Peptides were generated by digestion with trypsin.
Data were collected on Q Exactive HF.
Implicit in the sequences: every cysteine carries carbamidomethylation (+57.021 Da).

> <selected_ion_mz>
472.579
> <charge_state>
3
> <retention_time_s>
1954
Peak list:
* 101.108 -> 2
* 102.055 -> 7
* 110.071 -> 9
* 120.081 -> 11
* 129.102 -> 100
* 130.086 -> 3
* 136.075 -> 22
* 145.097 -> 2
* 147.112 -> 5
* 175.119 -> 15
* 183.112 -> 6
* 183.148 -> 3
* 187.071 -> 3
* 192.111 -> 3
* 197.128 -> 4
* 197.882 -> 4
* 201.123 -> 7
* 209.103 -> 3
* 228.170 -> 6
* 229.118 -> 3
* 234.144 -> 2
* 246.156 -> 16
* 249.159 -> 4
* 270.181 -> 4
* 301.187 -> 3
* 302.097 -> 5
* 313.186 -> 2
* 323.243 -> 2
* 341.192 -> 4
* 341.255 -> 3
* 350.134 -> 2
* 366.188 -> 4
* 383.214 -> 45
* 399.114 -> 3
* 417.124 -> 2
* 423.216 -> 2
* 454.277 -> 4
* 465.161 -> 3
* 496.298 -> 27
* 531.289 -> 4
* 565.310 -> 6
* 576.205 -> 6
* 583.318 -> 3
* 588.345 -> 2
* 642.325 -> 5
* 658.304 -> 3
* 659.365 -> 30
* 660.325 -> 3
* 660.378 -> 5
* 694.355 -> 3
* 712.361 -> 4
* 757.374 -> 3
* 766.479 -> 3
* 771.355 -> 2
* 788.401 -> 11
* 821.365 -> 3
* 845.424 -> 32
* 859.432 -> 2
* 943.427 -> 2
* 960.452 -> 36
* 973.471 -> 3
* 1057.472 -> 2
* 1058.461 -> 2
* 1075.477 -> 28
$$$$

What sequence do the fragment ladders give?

With m/z 472.579 and charge 3+, the precursor has a neutral mass of 1414.715 Da.

y series, C-terminal end first, starting from the mass of water plus a proton (19.018):
y1 175.119: +156.101 = R
y2 246.156: +71.037 = A
y3 383.214: +137.058 = H
y4 496.298: +113.084 = L/I
y5 659.365: +163.067 = Y
y6 788.401: +129.036 = E
y7 845.424: +57.023 = G
y8 960.452: +115.028 = a gap consistent with D
y9 1075.477: +115.025 = D
End of the y ladder to MH+: 340.25 = a stretch of undetermined residues

b series, reading in from the N-terminus, initial value a proton (1.007):
b2 228.170: +227.163 = a gap that fits K + V (order open)
b3 341.255: +113.085 = L/I
b 757.374: +416.119 = a stretch of undetermined residues

That gives [227.163]LD[115.028]GEYLHAR; these steps do not settle the rest. Read L as L or I.

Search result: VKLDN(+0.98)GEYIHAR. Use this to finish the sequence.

227.163 = VK (calculated 227.163)
115.028 = N(+0.98) (calculated 115.027)
Peptide mass: 1414.720 Da (calculated).

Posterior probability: 99%
Annotated peaks: 101.108 imm(K); 102.055 imm(E); 110.071 imm(H); 136.075 imm(Y); 175.119 y1; 187.071 GE internal; 192.111 y3++; 201.123 LD-CO internal; 209.103 HA internal; 228.170 b2; 229.118 LD internal; 246.156 y2; 302.097 N(+0.98)GE internal; 323.243 b3-H2O; 341.255 b3; 350.134 GEY internal; 366.188 y3-NH3; 383.214 y3; 417.124 DN(+0.98)GE internal; 423.216 y7++; 465.161 N(+0.98)GEY internal; 496.298 y4; 659.365 y5; 757.374 b7; 788.401 y6; 845.424 y7; 943.427 y8-NH3; 960.452 y8; 1057.472 y9-H2O; 1058.461 y9-NH3; 1075.477 y9